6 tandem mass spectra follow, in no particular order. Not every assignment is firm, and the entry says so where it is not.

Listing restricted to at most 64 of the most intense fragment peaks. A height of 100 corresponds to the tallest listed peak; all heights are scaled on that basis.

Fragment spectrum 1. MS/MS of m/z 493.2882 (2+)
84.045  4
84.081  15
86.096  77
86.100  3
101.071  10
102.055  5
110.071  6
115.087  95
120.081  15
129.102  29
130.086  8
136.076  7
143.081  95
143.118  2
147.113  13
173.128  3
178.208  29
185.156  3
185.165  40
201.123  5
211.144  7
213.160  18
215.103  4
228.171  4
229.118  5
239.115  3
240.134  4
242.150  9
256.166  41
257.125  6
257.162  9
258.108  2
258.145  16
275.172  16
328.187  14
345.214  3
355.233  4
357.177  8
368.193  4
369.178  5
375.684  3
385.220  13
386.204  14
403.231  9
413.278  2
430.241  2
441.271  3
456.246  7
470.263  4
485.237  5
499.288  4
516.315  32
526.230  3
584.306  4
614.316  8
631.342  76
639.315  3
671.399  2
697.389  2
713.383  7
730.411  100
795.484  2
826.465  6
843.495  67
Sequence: [Acetyl]-VLVDLQQK selected as M+1
Match confidence: fairly confident
Elemental formula: C44H77N11O14 | Monoisotopic mass: 983.5651 Da
Interpreted peaks:
84.045  4 imm. Q-NH3
84.081  15 imm. K-NH3
86.096  77 imm. L/I
86.100  3 n/a
101.071  10 imm. Q
102.055  5 n/a
110.071  6 n/a
115.087  95 n/a
120.081  15 n/a
129.102  29 y1-H2O+
130.086  8 y1-NH3+
136.076  7 n/a
143.081  95 n/a
143.118  2 n/a
147.113  13 y1+
173.128  3 n/a
178.208  29 n/a
185.156  3 n/a
185.165  40 int LV-CO
201.123  5 int DL-CO
211.144  7 n/a
213.160  18 int LV
215.103  4 int VD
228.171  4 n/a
229.118  5 int DL
239.115  3 n/a
240.134  4 n/a
242.150  9 int LQ
256.166  41 n/a
257.125  6 int QQ
257.162  9 y2-H2O+
258.108  2 n/a
258.145  16 y2-NH3+
275.172  16 y2+
328.187  14 int LVD
345.214  3 n/a
355.233  4 n/a
357.177  8 int DLQ
368.193  4 n/a
369.178  5 n/a
375.684  3 n/a
385.220  13 y3-H2O+
386.204  14 y3-NH3+
403.231  9 y3+
413.278  2 n/a
430.241  2 n/a
441.271  3 int LVDL
456.246  7 int VDLQ
470.263  4 n/a
485.237  5 int DLQQ
499.288  4 y4-NH3+
516.315  32 y4+
526.230  3 n/a
584.306  4 n/a
614.316  8 y5-NH3+
631.342  76 y5+
639.315  3 n/a
671.399  2 n/a
697.389  2 n/a
713.383  7 y6-NH3+
730.411  100 y6+
795.484  2 n/a
826.465  6 y7-NH3+
843.495  67 y7+

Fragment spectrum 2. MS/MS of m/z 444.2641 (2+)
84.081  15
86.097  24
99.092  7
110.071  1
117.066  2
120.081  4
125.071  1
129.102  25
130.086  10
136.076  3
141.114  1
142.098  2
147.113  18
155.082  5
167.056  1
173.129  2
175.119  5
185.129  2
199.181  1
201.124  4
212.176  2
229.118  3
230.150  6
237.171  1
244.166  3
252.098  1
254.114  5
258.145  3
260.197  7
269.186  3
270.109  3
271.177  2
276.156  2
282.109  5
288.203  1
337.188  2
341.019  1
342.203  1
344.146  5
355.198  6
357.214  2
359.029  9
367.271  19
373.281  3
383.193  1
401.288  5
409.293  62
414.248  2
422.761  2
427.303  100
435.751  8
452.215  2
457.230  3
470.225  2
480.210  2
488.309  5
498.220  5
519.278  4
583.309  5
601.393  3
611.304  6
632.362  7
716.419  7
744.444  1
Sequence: KN[Deamidated]RN[Deamidated]ILK
Match confidence: fairly confident
Elemental formula: C38H70N12O12 | Monoisotopic mass: 886.5236 Da
Interpreted peaks:
84.081  15 imm. K-NH3
86.097  24 imm. L/I
99.092  7 n/a
110.071  1 n/a
117.066  2 n/a
120.081  4 n/a
125.071  1 n/a
129.102  25 y1-H2O+
130.086  10 y1-NH3+
136.076  3 n/a
141.114  1 n/a
142.098  2 n/a
147.113  18 y1+
155.082  5 n/a
167.056  1 n/a
173.129  2 n/a
175.119  5 n/a
185.129  2 n/a
199.181  1 n/a
201.124  4 n/a
212.176  2 n/a
229.118  3 n/a
230.150  6 n/a
237.171  1 n/a
244.166  3 n/a
252.098  1 n/a
254.114  5 n/a
258.145  3 n/a
260.197  7 y2+
269.186  3 n/a
270.109  3 n/a
271.177  2 n/a
276.156  2 n/a
282.109  5 n/a
288.203  1 n/a
337.188  2 n/a
341.019  1 n/a
342.203  1 n/a
344.146  5 n/a
355.198  6 n/a
357.214  2 n/a
359.029  9 n/a
367.271  19 n/a
373.281  3 y3+
383.193  1 b3-NH3+
401.288  5 n/a
409.293  62 n/a
414.248  2 n/a
422.761  2 n/a
427.303  100 n/a
435.751  8 prec-NH3++
452.215  2 n/a
457.230  3 n/a
470.225  2 n/a
480.210  2 n/a
488.309  5 y4+
498.220  5 b4-NH3+
519.278  4 n/a
583.309  5 n/a
601.393  3 n/a
611.304  6 b5-NH3+
632.362  7 n/a
716.419  7 n/a
744.444  1 n/a

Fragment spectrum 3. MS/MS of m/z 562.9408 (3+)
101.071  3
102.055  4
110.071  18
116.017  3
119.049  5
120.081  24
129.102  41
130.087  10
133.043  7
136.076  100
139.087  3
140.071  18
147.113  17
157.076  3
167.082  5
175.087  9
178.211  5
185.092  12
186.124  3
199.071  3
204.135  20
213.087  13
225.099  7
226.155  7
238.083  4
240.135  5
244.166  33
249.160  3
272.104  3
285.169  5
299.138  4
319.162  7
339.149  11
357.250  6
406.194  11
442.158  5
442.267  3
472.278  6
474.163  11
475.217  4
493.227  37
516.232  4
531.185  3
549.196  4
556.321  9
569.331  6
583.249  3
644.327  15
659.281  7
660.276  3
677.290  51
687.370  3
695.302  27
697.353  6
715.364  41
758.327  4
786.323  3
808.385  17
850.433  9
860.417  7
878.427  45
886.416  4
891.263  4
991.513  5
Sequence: KALESDAYIW[Oxidation]SSDGK selected as M+1
Match confidence: confident
Elemental formula: C74H112N18O27 | Monoisotopic mass: 1684.7944 Da
Interpreted peaks:
101.071  3 n/a
102.055  4 imm. E
110.071  18 n/a
116.017  3 n/a
119.049  5 n/a
120.081  24 n/a
129.102  41 y1-H2O+
130.087  10 y1-NH3+
133.043  7 n/a
136.076  100 imm. Y
139.087  3 n/a
140.071  18 n/a
147.113  17 y1+
157.076  3 n/a
167.082  5 n/a
175.087  9 n/a
178.211  5 n/a
185.092  12 n/a
186.124  3 y2-H2O+
199.071  3 n/a
204.135  20 y2+
213.087  13 n/a
225.099  7 n/a
226.155  7 n/a
238.083  4 n/a
240.135  5 n/a
244.166  33 n/a
249.160  3 n/a
272.104  3 n/a
285.169  5 n/a
299.138  4 n/a
319.162  7 y3+
339.149  11 y6-H2O++
357.250  6 n/a
406.194  11 y4+
442.158  5 n/a
442.267  3 b4+
472.278  6 n/a
474.163  11 n/a
475.217  4 y5-H2O+
493.227  37 y5+
516.232  4 n/a
531.185  3 n/a
549.196  4 n/a
556.321  9 n/a
569.331  6 n/a
583.249  3 n/a
644.327  15 b6+
659.281  7 n/a
660.276  3 n/a
677.290  51 y6-H2O+
687.370  3 a7+
695.302  27 y6+
697.353  6 b7-H2O+
715.364  41 b7+
758.327  4 n/a
786.323  3 n/a
808.385  17 y7+
850.433  9 a8+
860.417  7 b8-H2O+
878.427  45 b8+
886.416  4 n/a
891.263  4 n/a
991.513  5 b9+

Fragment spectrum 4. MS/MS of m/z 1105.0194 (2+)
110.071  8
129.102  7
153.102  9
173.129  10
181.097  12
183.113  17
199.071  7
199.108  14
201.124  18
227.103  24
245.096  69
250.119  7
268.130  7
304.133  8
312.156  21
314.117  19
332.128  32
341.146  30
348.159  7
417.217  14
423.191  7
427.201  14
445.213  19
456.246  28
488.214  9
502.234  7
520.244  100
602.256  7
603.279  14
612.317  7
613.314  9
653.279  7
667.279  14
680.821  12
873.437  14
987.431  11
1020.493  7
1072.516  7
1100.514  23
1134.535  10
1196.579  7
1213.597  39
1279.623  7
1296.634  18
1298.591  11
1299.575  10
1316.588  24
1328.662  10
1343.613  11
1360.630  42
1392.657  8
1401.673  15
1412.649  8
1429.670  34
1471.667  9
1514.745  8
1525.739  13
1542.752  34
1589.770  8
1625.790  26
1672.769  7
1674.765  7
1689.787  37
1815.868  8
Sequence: no confident match

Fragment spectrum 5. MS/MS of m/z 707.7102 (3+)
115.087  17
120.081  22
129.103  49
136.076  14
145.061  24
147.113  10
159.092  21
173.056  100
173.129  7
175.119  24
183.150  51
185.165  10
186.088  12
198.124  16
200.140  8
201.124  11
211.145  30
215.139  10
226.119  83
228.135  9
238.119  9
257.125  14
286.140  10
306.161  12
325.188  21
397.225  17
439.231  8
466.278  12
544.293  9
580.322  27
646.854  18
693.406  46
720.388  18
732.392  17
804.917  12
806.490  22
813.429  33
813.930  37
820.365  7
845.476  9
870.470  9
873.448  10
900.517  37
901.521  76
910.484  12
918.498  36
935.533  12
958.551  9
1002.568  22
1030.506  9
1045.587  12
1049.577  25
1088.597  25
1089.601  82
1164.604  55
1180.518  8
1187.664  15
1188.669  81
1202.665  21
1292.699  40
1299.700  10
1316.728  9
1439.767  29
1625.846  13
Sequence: [Acetyl]-EIPIWFKDNEILNYKR selected as M+1
Match confidence: confident
Elemental formula: C100H150N24O27 | Monoisotopic mass: 2119.1102 Da
Interpreted peaks:
115.087  17 n/a
120.081  22 imm. F
129.103  49 n/a
136.076  14 imm. Y
145.061  24 n/a
147.113  10 n/a
159.092  21 imm. W
173.056  100 n/a
173.129  7 n/a
175.119  24 y1+
183.150  51 n/a
185.165  10 n/a
186.088  12 n/a
198.124  16 n/a
200.140  8 n/a
201.124  11 n/a
211.145  30 n/a
215.139  10 n/a
226.119  83 n/a
228.135  9 n/a
238.119  9 n/a
257.125  14 n/a
286.140  10 n/a
306.161  12 n/a
325.188  21 n/a
397.225  17 int PIW
439.231  8 n/a
466.278  12 y3+
544.293  9 int PIWF
580.322  27 y4+
646.854  18 y10++
693.406  46 y5+
720.388  18 y11++
732.392  17 n/a
804.917  12 y12-NH3++
806.490  22 y6+
813.429  33 y12++
813.930  37 y12++ isotope
820.365  7 n/a
845.476  9 n/a
870.470  9 n/a
873.448  10 n/a
900.517  37 n/a
901.521  76 n/a
910.484  12 n/a
918.498  36 y14++
935.533  12 y7+
958.551  9 n/a
1002.568  22 n/a
1030.506  9 n/a
1045.587  12 n/a
1049.577  25 y8+
1088.597  25 n/a
1089.601  82 n/a
1164.604  55 y9+
1180.518  8 n/a
1187.664  15 n/a
1188.669  81 n/a
1202.665  21 n/a
1292.699  40 y10+
1299.700  10 n/a
1316.728  9 n/a
1439.767  29 y11+
1625.846  13 y12+

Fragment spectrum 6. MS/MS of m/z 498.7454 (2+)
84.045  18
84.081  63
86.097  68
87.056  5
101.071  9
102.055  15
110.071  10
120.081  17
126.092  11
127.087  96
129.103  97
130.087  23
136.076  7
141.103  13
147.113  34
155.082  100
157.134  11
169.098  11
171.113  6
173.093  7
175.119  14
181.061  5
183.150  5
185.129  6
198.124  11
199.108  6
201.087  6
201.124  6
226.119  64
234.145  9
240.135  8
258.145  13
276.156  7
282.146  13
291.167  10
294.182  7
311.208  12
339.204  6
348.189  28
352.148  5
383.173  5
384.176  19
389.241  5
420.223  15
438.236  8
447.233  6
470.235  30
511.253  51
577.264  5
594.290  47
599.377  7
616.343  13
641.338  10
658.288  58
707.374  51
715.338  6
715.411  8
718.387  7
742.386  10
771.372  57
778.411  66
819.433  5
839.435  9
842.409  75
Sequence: GPALM[Oxidation]YGGSK
Match confidence: confident
Elemental formula: C43H69N11O14S | Monoisotopic mass: 995.4746 Da
Interpreted peaks:
84.045  18 n/a
84.081  63 imm. K-NH3
86.097  68 imm. L/I
87.056  5 n/a
101.071  9 n/a
102.055  15 n/a
110.071  10 n/a
120.081  17 n/a
126.092  11 n/a
127.087  96 a2+
129.103  97 y1-H2O+
130.087  23 y1-NH3+
136.076  7 imm. Y
141.103  13 int PA-CO
147.113  34 y1+
155.082  100 b2+
157.134  11 int AL-CO
169.098  11 int PA
171.113  6 n/a
173.093  7 n/a
175.119  14 n/a
181.061  5 n/a
183.150  5 n/a
185.129  6 int AL
198.124  11 a3+
199.108  6 n/a
201.087  6 n/a
201.124  6 n/a
226.119  64 b3+
234.145  9 y2+
240.135  8 n/a
258.145  13 n/a
276.156  7 n/a
282.146  13 n/a
291.167  10 y3+
294.182  7 n/a
311.208  12 a4+
339.204  6 b4+
348.189  28 y4+
352.148  5 n/a
383.173  5 n/a
384.176  19 n/a
389.241  5 n/a
420.223  15 n/a
438.236  8 y9-CH4SO++
447.233  6 n/a
470.235  30 y9++
511.253  51 y5+
577.264  5 n/a
594.290  47 y6-CH4SO+
599.377  7 n/a
616.343  13 n/a
641.338  10 n/a
658.288  58 y6+
707.374  51 y7-CH4SO+
715.338  6 n/a
715.411  8 n/a
718.387  7 n/a
742.386  10 n/a
771.372  57 y7+
778.411  66 y8-CH4SO+
819.433  5 n/a
839.435  9 n/a
842.409  75 y8+

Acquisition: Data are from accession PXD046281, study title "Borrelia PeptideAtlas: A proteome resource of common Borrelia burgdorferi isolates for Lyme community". The sample material stems from Borreliella burgdorferi.